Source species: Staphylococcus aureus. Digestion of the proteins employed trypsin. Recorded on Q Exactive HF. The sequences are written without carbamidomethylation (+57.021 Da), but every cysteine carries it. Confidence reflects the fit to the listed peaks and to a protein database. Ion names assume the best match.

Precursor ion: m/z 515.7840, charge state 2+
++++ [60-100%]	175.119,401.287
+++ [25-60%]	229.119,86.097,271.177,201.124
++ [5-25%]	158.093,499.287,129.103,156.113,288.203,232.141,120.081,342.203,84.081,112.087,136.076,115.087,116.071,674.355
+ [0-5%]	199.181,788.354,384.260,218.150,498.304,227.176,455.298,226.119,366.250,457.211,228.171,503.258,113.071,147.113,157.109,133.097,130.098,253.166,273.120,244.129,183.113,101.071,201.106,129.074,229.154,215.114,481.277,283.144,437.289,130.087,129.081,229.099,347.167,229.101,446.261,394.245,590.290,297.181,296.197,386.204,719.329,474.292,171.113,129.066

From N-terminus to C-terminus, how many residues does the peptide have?
Length: 9 residues.

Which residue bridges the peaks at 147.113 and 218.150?
For a gap of 71.037, the match is alanine (A), with residue mass 71.037.

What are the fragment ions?
y1	147.113
y2	218.150
y4	446.261
y6	674.355
b2	229.119
y1-H2O	129.103
y1-NH3	130.087
a2	201.124
int. PMLD	457.211
immonium K-NH3	84.081
immonium L/I	86.097

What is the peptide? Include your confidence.
IDKPMLDAK
Assignment confidence: 99%

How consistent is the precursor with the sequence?
The calculated m/z equals 515.7837; accordingly, the error equals +0.6 ppm.